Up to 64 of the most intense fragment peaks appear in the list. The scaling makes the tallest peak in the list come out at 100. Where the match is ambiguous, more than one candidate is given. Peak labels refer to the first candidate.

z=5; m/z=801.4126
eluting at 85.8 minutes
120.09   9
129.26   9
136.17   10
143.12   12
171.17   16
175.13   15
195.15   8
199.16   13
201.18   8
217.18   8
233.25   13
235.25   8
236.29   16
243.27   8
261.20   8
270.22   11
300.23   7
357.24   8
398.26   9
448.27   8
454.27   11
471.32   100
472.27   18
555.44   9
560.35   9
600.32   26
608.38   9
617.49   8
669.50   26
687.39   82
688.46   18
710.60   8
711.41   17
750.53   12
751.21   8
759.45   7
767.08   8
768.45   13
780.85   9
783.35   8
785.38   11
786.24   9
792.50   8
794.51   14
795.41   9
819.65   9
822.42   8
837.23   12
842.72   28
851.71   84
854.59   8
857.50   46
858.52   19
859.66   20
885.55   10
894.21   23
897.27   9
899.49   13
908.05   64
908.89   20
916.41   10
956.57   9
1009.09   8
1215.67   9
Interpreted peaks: immonium F = 120.09; immonium Y = 136.17; y1 = 175.13; a2 = 233.25; b2-H2O = 243.27; b2 = 261.20; y4-NH3 = 454.27; y4 = 471.32; b9++ = 555.44; y5 = 600.32; b5 = 617.49; b11++ = 669.50; y6 = 687.39; y6 isotope = 688.46; y14++ = 711.41; y22+++ = 768.45; b13++ = 794.51; b14++ = 851.71; y8 = 857.50; y8 isotope = 858.52; b15++ = 908.05; y9 = 956.57
Best match: LFNNKPEEHLDYSNIPTVVFSHPPIGTVGLSEPQAR 99%
Modifications: none | Formula: C181H276N48O55 | Error: -0.2 ppm | Explained intensity: 57% | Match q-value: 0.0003 | Precursor neutral mass: 4002.027 Da

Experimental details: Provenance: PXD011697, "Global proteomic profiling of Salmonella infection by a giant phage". Sample organism: Salmonella phage SPN3US. Experimental condition: material: cells; medium: M9CA medium with glucose. The proteins had been digested by trypsin. Spectra were acquired on Orbitrap Fusion Lumos. Expect fragment mass errors of up to 0.5 m/z.